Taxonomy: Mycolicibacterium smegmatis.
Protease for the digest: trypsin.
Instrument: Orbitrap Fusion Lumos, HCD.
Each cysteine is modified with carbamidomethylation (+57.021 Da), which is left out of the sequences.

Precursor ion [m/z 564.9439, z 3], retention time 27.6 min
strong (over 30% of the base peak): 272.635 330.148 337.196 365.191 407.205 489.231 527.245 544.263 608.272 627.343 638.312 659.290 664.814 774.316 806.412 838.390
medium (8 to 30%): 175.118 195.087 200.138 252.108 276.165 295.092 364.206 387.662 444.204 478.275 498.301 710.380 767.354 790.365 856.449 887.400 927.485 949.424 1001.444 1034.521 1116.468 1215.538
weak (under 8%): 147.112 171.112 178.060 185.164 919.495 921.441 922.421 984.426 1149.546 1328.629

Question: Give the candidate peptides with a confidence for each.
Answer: IGGHLVDNIDDHMTR (very high, 99%)

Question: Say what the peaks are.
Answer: {"b2": 171.112, "y1": 175.118, "int(GH)": 195.087, "a3": 200.138, "int(GGH)": 252.108, "y4^2+": 272.635, "y2": 276.165, "y5^2+": 330.148, "a4": 337.196, "b4": 365.191, "y6^2+": 387.662, "y3": 407.205, "y7^2+": 444.204, "b5": 478.275, "y12^3+": 489.231, "y14^3+": 527.245, "y4": 544.263, "y10^2+": 608.272, "y5": 659.290, "y11^2+": 664.814, "y6": 774.316, "y14^2+": 790.365, "b8": 806.412, "y7": 887.400, "b9": 919.495, "y8": 1001.444, "b10": 1034.521, "y9": 1116.468, "b11": 1149.546, "y10": 1215.538, "y11": 1328.629}